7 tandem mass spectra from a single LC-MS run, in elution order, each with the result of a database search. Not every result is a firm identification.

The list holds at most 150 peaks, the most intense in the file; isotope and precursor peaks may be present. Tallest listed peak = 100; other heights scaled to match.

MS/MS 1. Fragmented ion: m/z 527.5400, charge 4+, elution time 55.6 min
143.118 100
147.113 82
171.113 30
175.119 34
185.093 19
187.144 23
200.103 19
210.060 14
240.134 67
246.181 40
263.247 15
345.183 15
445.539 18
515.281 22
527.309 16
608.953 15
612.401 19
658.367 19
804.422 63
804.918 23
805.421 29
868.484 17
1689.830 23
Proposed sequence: VAAQKEYSAAVARGESAGLVK at M+2 [fairly confident]
Chemical formula: C91H153N27O30
Share of listed intensity explained: 56%
Observed mass: 2106.131 Da (M+2 peak)
Fragment annotation: 143.118 a_2+, 147.113 y_1+, 171.113 b_2+, 200.103 int. AQ, 246.181 y_2+, 658.367 y_14++, 804.422 y_16++, 804.918 y_16++ isotope, 805.421 y_16++ 2nd isotope

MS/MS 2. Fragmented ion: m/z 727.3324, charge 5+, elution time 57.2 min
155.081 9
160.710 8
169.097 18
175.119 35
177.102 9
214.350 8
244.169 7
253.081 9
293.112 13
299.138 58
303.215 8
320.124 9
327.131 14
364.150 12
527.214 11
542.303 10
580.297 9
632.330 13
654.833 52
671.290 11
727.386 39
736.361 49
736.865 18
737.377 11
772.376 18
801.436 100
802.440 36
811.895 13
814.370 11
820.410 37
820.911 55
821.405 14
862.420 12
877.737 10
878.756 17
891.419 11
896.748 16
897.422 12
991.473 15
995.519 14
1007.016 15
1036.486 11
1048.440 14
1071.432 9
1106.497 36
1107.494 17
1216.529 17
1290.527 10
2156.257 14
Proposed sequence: YYEAYSPAGPGYGGKNDSDPAYGQQGHPNTWKR at M+1 [fairly confident]
Chemical formula: C162H223N45O52
Share of listed intensity explained: 59%
Observed mass: 3631.626 Da (M+1 peak)
Fragment annotation: 155.081 int. GP, 169.097 int. PA, 175.119 y_1+, 293.112 int. YE, 299.138 a_2+, 303.215 y_2+, 327.131 b_2+, 364.150 int. YEA, 527.214 b_4+, 654.833 y_11++, 736.361 y_12++, 736.865 y_12++ isotope, 801.436 y_6+, 802.440 y_6+ isotope, 811.895 y_14-NH3++, 820.410 y_14++, 820.911 y_14++ isotope, 821.405 y_14++ 2nd isotope, 995.519 y_8+, 1048.440 b_30+++

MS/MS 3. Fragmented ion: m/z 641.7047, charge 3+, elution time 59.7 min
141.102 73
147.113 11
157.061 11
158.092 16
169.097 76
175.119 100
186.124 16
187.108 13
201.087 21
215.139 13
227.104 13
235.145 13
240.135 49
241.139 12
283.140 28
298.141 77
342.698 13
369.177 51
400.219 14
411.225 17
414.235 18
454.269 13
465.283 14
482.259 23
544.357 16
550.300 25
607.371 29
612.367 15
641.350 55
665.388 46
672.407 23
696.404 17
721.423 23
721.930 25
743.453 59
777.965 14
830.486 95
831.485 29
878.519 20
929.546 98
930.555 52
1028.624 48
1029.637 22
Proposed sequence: APAEILN[Deamidated]GKVVSAQIKQR [fairly confident]
Chemical formula: C84H147N25O26
Mass error: -1.4 ppm
Share of listed intensity explained: 79%
Observed mass: 1922.092 Da
Fragment annotation: 141.102 a_2+, 158.092 y_1-NH3+, 169.097 b_2+, 175.119 y_1+, 186.124 int. GK, 187.108 int. VS, 201.087 int. AE, 240.135 b_3+, 241.139 b_3+ isotope, 298.141 int. PAE, 369.177 b_4+, 400.219 int. N[Deamidated]GKV, 411.225 int. PAEI, 414.235 int. LN[Deamidated]GK, 454.269 a_5+, 465.283 y_8++, 482.259 b_5+, 544.357 y_4+, 607.371 y_11++, 672.407 y_5+, 721.423 y_13++, 721.930 y_13++ isotope, 743.453 y_6+, 777.965 y_14++, 830.486 y_7+, 831.485 y_7+ isotope, 929.546 y_8+, 930.555 y_8+ isotope, 1028.624 y_9+

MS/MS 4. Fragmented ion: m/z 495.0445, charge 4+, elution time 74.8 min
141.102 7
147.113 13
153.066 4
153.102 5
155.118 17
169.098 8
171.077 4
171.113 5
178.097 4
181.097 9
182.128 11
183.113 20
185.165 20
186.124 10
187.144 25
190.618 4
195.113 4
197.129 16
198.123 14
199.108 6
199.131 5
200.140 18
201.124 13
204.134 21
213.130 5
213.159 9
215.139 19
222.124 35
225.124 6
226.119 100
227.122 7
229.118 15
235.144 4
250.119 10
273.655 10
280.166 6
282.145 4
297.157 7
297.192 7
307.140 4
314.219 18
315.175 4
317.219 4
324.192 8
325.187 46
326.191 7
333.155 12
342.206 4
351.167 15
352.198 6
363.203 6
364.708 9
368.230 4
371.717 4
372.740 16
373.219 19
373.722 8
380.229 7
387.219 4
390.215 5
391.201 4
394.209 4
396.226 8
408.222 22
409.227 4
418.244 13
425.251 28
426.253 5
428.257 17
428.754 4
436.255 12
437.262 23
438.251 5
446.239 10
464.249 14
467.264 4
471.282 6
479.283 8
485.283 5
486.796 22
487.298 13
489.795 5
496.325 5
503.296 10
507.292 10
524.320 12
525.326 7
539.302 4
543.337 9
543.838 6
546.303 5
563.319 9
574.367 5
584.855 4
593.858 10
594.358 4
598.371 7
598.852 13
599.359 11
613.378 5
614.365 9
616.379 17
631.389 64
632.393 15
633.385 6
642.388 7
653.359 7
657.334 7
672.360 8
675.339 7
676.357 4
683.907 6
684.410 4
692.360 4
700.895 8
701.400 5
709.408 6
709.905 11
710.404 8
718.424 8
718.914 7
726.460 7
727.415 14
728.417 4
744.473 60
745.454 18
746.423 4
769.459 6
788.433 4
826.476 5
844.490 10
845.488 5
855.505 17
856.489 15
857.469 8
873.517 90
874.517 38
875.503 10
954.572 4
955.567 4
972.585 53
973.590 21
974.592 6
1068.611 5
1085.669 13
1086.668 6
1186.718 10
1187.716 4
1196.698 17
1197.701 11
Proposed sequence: KAPQVST[Dehydrated]PTLVEIGRTLGK [fairly confident]
Chemical formula: C88H153N25O26
Mass error: +3.6 ppm
Share of listed intensity explained: 67%
Observed mass: 1976.149 Da
Fragment annotation: 141.102 int. AP-CO, 147.113 y_1+, 153.066 int. ST[Dehydrated]-H2O, 153.102 int. T[Dehydrated]P-CO, 169.098 int. AP, 171.077 int. ST[Dehydrated], 171.113 int. IG, 181.097 int. T[Dehydrated]P, 182.128 b_2-H2O+, 183.113 b_2-NH3+, 185.165 int. LV-CO, 186.124 y_2-H2O+, 187.144 int. TL-CO, 197.129 int. TL-H2O, 198.123 int. PQ-CO, 199.108 int. PT, 200.140 b_2+, 201.124 y_4-NH3++, 204.134 y_2+, 213.130 b_4++, 213.159 int. LV, 215.139 int. TL, 226.119 int. PQ, 227.122 int. PQ isotope, 229.118 int. VE, 280.166 b_3-NH3+, 282.145 int. T[Dehydrated]PT, 297.157 int. APQ, 297.192 b_3+, 317.219 y_3+, 325.187 int. PQV, 326.191 int. PQV isotope, 372.740 y_7++, 387.219 b_8-H2O++, 396.226 b_8++, 408.222 b_4-NH3+, 409.227 b_4-NH3+ isotope, 425.251 b_4+, 426.253 b_4+ isotope, 428.257 y_8-H2O++, 437.262 y_8++, 485.283 y_14+++, 486.796 y_9++, 487.298 y_9++ isotope, 496.325 a_5+, 503.296 b_10++, 507.292 b_5-NH3+, 524.320 b_5+, 525.326 b_5+ isotope, 543.337 y_10++, 543.838 y_10++ isotope, 574.367 y_5+, 584.855 y_11-H2O++, 593.858 y_11++, 594.358 y_11++ isotope, 613.378 y_6-H2O+, 614.365 y_6-NH3+, 631.389 y_6+, 632.393 y_6+ isotope, 633.385 y_12-H2O++, 642.388 y_12++, 683.907 y_13++, 684.410 y_13++ isotope, 718.424 y_14-H2O++, 718.914 y_14-NH3++, 726.460 y_7-H2O+, 744.473 y_7+, 855.505 y_8-H2O+, 856.489 y_8-NH3+, 873.517 y_8+, 874.517 y_8+ isotope, 954.572 y_9-H2O+, 955.567 y_9-NH3+, 972.585 y_9+, 973.590 y_9+ isotope, 974.592 y_9+ 2nd isotope, 1085.669 y_10+, 1086.668 y_10+ isotope, 1186.718 y_11+, 1187.716 y_11+ isotope

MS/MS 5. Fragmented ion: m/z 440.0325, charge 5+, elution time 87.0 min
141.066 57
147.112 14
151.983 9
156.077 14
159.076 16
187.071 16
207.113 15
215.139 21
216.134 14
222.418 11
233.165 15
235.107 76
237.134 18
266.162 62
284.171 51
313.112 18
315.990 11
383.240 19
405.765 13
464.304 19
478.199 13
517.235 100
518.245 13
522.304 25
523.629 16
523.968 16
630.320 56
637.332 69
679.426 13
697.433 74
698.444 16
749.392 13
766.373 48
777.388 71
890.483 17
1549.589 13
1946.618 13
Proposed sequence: ADFSGMSSRADLFLSKVVHK at M+1 [fairly confident]
Chemical formula: C97H155N27O29S
Share of listed intensity explained: 27%
Observed mass: 2195.126 Da (M+1 peak)
Fragment annotation: 147.112 y_1+, 159.076 a_2+, 187.071 b_2+, 266.162 y_2-H2O+, 284.171 y_2+, 383.240 y_3+, 405.765 y_7++, 478.199 b_5+, 679.426 y_6-H2O+, 697.433 y_6+

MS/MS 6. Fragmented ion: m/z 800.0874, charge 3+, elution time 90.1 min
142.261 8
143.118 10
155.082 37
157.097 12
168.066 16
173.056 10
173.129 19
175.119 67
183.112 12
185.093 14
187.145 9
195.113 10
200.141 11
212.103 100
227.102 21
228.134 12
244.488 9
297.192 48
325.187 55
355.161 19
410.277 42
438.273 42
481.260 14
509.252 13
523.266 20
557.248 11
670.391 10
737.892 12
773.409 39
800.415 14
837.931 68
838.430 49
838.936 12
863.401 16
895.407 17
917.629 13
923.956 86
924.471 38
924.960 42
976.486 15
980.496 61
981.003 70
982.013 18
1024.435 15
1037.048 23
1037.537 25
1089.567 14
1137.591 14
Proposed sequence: PGGLLLGDEAPNFEANTTVGRIR at M+1 [fairly confident]
Chemical formula: C104H169N31O34
Share of listed intensity explained: 64%
Observed mass: 2397.240 Da (M+1 peak)
Fragment annotation: 155.082 b_2+, 157.097 int. VG, 173.056 int. GD, 175.119 y_1+, 212.103 b_3+, 228.134 int. GGL, 297.192 a_4+, 325.187 b_4+, 410.277 a_5+, 438.273 b_5+, 737.892 y_13++, 773.409 y_14++, 837.931 y_15++, 838.430 y_15++ isotope, 838.936 y_15++ 2nd isotope, 923.956 y_17++, 980.496 y_18++, 981.003 y_18++ isotope, 1037.048 y_19++

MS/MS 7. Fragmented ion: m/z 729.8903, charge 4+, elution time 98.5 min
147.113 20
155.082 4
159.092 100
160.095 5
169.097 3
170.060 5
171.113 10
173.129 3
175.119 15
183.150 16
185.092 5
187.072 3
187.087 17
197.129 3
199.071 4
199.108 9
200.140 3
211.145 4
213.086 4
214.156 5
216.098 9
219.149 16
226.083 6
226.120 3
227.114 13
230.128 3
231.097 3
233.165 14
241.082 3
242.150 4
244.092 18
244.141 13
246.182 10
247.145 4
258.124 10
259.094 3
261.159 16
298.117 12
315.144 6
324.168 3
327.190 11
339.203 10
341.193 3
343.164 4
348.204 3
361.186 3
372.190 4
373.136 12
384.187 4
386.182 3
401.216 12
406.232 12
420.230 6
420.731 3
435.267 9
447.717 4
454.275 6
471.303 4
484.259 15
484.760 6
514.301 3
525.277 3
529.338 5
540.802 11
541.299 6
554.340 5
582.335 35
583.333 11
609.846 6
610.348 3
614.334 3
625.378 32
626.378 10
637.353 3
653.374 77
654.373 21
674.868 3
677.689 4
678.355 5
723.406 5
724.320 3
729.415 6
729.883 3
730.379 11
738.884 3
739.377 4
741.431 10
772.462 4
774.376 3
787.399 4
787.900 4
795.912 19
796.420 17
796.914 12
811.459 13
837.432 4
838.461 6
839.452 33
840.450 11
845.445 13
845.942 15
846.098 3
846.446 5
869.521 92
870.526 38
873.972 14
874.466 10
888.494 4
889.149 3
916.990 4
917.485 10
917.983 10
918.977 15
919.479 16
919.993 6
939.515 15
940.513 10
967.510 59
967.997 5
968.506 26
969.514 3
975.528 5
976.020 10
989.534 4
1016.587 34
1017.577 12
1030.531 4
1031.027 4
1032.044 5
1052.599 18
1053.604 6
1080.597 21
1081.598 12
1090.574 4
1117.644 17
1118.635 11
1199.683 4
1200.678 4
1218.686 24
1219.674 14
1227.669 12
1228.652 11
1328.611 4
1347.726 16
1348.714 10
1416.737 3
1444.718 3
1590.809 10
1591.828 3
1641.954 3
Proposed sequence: SRPLQAWQLFVNEETTFPSRPSVVK [leaning]
Observed mass: 2915.532 Da
Fragment annotation: 147.113 y_1+, 159.092 imm W, 160.095 imm W isotope, 173.129 y_3++, 183.150 int. PL-CO, 185.092 int. PS, 211.145 int. PL, 213.086 int. ET-H2O, 214.156 int. LQ-CO, 216.098 int. NE-CO, 219.149 int. FV-CO, 226.083 int. NE-H2O, 227.114 b_2-NH3+, 230.128 int. AW-CO, 231.097 int. ET, 233.165 int. LF-CO, 241.082 int. EE-H2O, 242.150 int. LQ, 244.092 int. NE, 244.141 b_2+, 246.182 y_2+, 247.145 int. FV, 258.124 int. AW, 259.094 int. EE, 261.159 int. LF, 315.144 int. WQ, 324.168 b_3-NH3+, 327.190 b_6++, 339.203 int. PLQ, 341.193 b_3+, 343.164 int. VNE, 361.186 int. FVN, 373.136 int. NEE, 386.182 int. QAW, 420.230 b_7++, 420.731 b_7++ isotope, 435.267 y_8++, 454.275 b_4+, 484.259 b_8++, 484.760 b_8++ isotope, 525.277 int. PSRPS, 529.338 y_5+, 540.802 b_9++, 554.340 a_5+, 582.335 b_5+, 583.333 b_5+ isotope, 609.846 y_11++, 610.348 y_11++ isotope, 614.334 b_10++, 625.378 a_6+, 626.378 a_6+ isotope, 653.374 b_6+, 654.373 b_6+ isotope, 738.884 y_13++, 772.462 y_7+, 787.399 y_14-NH3++, 787.900 y_14-NH3++ isotope, 795.912 y_14++, 796.420 y_14++ isotope, 811.459 a_7+, 839.452 b_7+, 840.450 b_7+ isotope, 845.445 y_15++, 845.942 y_15++ isotope, 846.446 y_15++ 2nd isotope, 869.521 y_8+, 870.526 y_8+ isotope, 918.977 y_16++, 919.479 y_16++ isotope, 939.515 a_8+, 940.513 a_8+ isotope, 967.510 b_8+, 968.506 b_8+ isotope, 969.514 b_8+ 2nd isotope, 975.528 y_17++, 1016.587 y_9+, 1052.599 a_9+, 1053.604 a_9+ isotope, 1080.597 b_9+, 1081.598 b_9+ isotope, 1117.644 y_10+, 1218.686 y_11+, 1227.669 b_10+, 1347.726 y_12+, 1590.809 y_14+

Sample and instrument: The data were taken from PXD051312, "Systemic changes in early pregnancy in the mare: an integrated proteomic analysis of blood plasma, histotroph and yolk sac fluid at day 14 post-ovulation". The sample originates from Equus caballus. The study examines systemic proteome changes in early equine pregnancy by comparing blood plasma from pregnant and non-pregnant Thoroughbred mares at day 14 after ovulation. Plasma results were aligned with proteomes of uterine fluid (histotroph) and conceptus yolk sac fluid from 14-day pregnant mares. The peptides come from proteins digested with trypsin. Fragmented by HCD.